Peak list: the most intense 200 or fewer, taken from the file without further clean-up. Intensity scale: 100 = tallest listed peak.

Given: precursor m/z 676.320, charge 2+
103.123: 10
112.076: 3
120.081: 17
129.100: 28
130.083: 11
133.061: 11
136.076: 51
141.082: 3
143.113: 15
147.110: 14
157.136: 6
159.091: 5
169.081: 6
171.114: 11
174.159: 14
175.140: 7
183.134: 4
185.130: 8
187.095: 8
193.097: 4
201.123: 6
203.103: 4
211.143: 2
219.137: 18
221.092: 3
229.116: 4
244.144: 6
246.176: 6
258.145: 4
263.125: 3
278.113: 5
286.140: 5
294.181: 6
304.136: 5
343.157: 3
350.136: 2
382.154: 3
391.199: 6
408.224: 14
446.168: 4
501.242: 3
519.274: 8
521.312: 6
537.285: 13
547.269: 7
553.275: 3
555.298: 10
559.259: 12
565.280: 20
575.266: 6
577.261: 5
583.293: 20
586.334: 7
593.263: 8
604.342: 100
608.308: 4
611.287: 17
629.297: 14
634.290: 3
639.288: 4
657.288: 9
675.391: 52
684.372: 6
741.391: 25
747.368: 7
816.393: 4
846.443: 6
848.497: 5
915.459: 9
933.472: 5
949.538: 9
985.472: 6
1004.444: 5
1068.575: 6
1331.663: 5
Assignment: EGYNFGYINFK [very high, 99%]
Mods: none; Formula: C65H86N14O18; Calculated monoisotopic mass: 1350.6245 Da; Explained intensity: 21%; Cleavages seen: 7 of 10; Measured neutral mass: 1350.625 Da
Fragment assignments: 120.081 Imm-F, 136.076 Imm-Y, 294.181 y2, 350.136 b3, 391.199 y3-NH3, 408.224 y3, 446.168 b4-H2O, 521.312 y4, 583.293 y9^2, 684.372 y5, 741.391 y6, 985.472 y8-NH3

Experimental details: The digestion used trypsin.